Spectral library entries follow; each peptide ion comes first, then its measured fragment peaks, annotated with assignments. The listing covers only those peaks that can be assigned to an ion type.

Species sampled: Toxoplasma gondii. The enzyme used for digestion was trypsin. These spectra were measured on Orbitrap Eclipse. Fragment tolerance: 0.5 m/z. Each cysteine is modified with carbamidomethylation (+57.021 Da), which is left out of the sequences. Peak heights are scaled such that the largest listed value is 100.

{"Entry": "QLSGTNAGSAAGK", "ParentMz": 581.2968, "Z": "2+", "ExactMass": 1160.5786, "MZ": [129.1,147.1,186.2,204.2,214.1,224.1,242.2,346.2,433.4,472.3,490.3,561.4,572.4,675.4,676.4,776.4,833.6,920.5,921.5], "abundance": [23,7,8,22,13,7,7,5,5,4,13,8,100,15,5,5,9,24,11], "label": ["y1-H2O","y1","y2-H2O","y2","a2","b2-H2O","b2","y4","y5","y6-H2O","y6","y7","precursor-H2O++","y8","y8 isotope","y9","y10","y11","y11 isotope"]}
Reliability: high

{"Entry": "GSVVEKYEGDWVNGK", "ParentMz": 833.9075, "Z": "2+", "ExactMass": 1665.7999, "MZ": [129.1,147.1,159.1,204.2,226.2,244.1,301.2,315.2,318.2,343.3,400.2,417.3,454.3,472.3,598.6,603.4,604.3,663.1,712.7,762.0,763.5,775.4,825.3,892.5,893.6,904.6,905.5,1050.5,1064.6,1065.6,1067.6,1068.6,1195.7,1196.7,1324.8,1325.8,1349.8], "abundance": [60,19,27,48,100,64,32,22,87,28,13,25,14,25,39,52,25,26,25,24,25,43,43,22,12,43,25,14,36,20,79,58,44,27,55,35,13], "label": ["y1-H2O","y1","Imm-W","y2","b3-H2O","b3","y3-NH3","a4","y3","b4","y4-NH3","y4","b5-H2O","b5","y10++","y5","y5 isotope","y11++","y12++","y13++","b7","y7","precursor-H2O++","b8","b8 isotope","y8","y8 isotope","y9-NH3","b10","b10 isotope","y9","y9 isotope","y10","y10 isotope","y11","y11 isotope","b12"]}
Reliability: high

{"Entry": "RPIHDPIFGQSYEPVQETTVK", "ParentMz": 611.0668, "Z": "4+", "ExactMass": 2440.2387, "MZ": [120.1,136.1,310.2,415.5,451.5,504.4,560.3,577.4,581.8,619.4,624.9,705.5,771.2,804.5,829.5,901.6,902.5,958.5], "abundance": [92,100,30,38,67,34,35,38,53,44,96,58,37,27,36,96,36,30], "label": ["Imm-F","Imm-Y","b5++","b7++","y8++","b4","y5-NH3","y5","b10++","b5","b11++","y6","b13++","y7","b7","y8","y8 isotope","b8-H2O"]}
Reliability: high